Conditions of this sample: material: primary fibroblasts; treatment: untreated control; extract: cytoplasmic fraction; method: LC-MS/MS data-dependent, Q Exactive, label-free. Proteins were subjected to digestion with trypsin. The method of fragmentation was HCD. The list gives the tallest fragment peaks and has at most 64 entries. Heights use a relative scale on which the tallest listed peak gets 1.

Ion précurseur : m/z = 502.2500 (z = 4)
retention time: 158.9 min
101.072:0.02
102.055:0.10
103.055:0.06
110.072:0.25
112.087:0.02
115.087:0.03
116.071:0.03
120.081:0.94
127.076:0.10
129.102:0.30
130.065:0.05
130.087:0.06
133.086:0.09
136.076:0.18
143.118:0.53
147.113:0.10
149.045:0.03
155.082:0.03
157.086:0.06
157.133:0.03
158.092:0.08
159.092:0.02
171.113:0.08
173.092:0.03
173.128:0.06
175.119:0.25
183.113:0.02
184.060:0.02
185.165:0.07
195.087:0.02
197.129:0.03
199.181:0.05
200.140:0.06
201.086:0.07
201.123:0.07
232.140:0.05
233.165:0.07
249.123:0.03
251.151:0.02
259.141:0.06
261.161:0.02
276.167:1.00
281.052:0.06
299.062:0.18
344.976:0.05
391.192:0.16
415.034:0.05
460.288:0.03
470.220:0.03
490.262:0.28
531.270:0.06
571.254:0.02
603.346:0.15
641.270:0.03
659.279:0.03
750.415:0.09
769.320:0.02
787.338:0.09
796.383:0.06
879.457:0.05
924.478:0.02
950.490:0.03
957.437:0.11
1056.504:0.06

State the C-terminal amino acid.
R, that is, arginine.

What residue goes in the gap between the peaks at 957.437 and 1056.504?
A gap of 99.067 fits valine (V), residue mass 99.068.

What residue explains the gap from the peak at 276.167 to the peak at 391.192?
The gap equals 115.025 and corresponds to aspartate (D), which has a residue mass of 115.027.

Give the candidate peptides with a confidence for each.
* GLSEGHTFQVAEFIVDTR (90%)

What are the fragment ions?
{"imm(Q)": 101.07, "imm(E)": 102.06, "imm(H)": 110.07, "imm(R-NH3)": 112.09, "imm(F)": 120.08, "a2+": 143.12, "y1-NH3+": 158.09, "b2+": 171.11, "int. AE-CO": 173.09, "int. LS-CO": 173.13, "y1+": 175.12, "int. LS-H2O": 183.11, "int. GH": 195.09, "int. AE": 201.09, "int. LS": 201.12, "int. FI-CO": 233.17, "int. TF": 249.12, "y2-NH3+": 259.14, "int. FI": 261.16, "y2+": 276.17, "y3+": 391.19, "b9-H2O++": 470.22, "y4+": 490.26, "y5+": 603.35, "y6+": 750.42, "y7+": 879.46, "y8+": 950.49, "b9+": 957.44, "b10+": 1056.50}

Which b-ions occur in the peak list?
b2, b9 and b10.

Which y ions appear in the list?
y1, y2, y3, y4, y5, y6, y7 and y8.

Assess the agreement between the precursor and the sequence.
Expected m/z 502.2549; deviation -9.8 ppm.

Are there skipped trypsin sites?
The peptide contains none.